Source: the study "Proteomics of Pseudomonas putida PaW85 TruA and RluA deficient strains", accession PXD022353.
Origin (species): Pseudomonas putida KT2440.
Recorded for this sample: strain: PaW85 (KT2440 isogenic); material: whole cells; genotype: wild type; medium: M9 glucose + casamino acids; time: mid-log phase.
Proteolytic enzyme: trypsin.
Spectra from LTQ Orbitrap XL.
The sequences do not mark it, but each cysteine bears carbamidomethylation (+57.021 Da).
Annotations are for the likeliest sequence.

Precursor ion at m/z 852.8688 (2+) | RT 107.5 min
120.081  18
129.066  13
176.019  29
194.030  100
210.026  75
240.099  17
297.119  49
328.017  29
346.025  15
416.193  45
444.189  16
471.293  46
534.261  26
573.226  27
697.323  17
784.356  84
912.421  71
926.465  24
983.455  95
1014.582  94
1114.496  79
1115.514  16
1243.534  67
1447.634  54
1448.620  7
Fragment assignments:
y5 534.261
y6 +Y 697.323
y7 +S 784.356
y8 +Q 912.421
y9 +A 983.455
y10 +M 1114.496
y11 +E 1243.534
y13 +GF 1447.634
b2-H2O 240.099
b3-H2O 297.119
b4-H2O 444.189
b5-H2O 573.226
immonium F 120.081
Interpretation: EQGFEMAQSYSNASR 0.99
Mods: none
Molecular formula: C70H105N21O27S
Calculated monoisotopic mass: 1703.7209 Da
Taxon: Pseudomonas putida
Residues whose order the peaks leave open: E1-Q2, G3-F4, S11-R15